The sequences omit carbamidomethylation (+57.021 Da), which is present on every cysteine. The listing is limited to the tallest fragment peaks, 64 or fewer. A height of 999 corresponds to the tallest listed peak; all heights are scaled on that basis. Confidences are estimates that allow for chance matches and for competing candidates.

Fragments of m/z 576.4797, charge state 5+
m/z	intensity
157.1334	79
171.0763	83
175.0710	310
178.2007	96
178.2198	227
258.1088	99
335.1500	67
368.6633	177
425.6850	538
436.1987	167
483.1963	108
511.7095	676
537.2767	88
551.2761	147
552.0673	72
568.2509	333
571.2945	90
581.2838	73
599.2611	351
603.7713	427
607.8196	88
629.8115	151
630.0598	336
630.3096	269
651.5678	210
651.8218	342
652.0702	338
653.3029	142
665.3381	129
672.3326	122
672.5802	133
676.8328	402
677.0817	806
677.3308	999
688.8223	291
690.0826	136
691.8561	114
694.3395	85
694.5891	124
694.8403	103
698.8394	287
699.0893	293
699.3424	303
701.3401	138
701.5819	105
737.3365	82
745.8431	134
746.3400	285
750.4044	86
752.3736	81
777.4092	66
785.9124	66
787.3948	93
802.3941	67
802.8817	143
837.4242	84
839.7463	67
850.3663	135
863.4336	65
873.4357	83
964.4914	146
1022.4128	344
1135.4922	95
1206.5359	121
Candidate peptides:
* SSTSPDRIFFHLNAVALGDGGHYTCR, probability 99%
Calculated monoisotopic mass: 2877.3617 Da; Mass error: +0.2 ppm; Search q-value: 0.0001; Protein: Alpha-1-B glycoprotein (A1BG, F7FJQ0); Location: 303-328; Precursor neutral mass: 2877.362 Da; Order taken from the database: T3-H11, C25-R26
Matched peaks:
511.7095 y9 2+
425.6850 y7 2+
603.7713 y11 2+
599.2611 y4
1022.4128 y9
568.2509 y10 2+
175.0710 b2
688.8223 y13 2+
368.6633 y5 2+
436.1987 y3
653.3029 y12 2+
850.3663 y7
745.8431 y14 2+
1206.5359 y11
483.1963 y8 2+
258.1088 b3-H2O
1135.4922 y10
787.3948 b14 2+
737.3365 y14-NH3 2+
802.3941 y15 2+
335.1500 y2
863.4336 b16-H2O 2+

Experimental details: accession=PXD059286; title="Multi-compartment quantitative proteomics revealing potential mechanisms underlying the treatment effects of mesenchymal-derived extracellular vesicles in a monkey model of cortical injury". In terms of species, the sample is from Macaca mulatta. Recorded for this sample: material: depleted plasma; health: cortical injury of primary motor cortex; time: 14 days after injury (before second infusion). enzyme=trypsin. Mass spectrometer Orbitrap Fusion Lumos, fragmentation HCD.